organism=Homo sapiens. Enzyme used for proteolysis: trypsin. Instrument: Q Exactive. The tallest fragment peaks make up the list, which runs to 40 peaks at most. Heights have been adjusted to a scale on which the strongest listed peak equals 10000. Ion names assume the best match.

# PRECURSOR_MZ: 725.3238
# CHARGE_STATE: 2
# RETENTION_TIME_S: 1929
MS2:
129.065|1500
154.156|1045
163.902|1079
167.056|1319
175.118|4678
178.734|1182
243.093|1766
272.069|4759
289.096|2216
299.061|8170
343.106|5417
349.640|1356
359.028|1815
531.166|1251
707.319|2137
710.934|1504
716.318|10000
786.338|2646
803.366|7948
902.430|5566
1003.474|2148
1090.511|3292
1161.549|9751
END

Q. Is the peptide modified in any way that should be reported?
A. Modified: yes (carbamidomethylation on C2).

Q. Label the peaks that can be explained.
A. {"175.12": "y1", "803.37": "y6", "902.43": "y7", "1003.47": "y8", "1090.51": "y9", "1161.55": "y10", "289.10": "b2", "786.34": "y6-NH3", "272.07": "b2-NH3", "343.11": "b3-NH3", "716.32": "prec-H2O++"}

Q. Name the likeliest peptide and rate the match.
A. QC(+57.02)ASTVQQQEDR
Confidence in the match: confident, 99%

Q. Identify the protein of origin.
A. Nesprin-1 (SYNE1, Q8NF91), residues 7250 to 7261.

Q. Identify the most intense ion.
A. m/z 716.318 is prec-H2O++: the whole peptide after loss of water.

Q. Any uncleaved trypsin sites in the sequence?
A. Count: 0.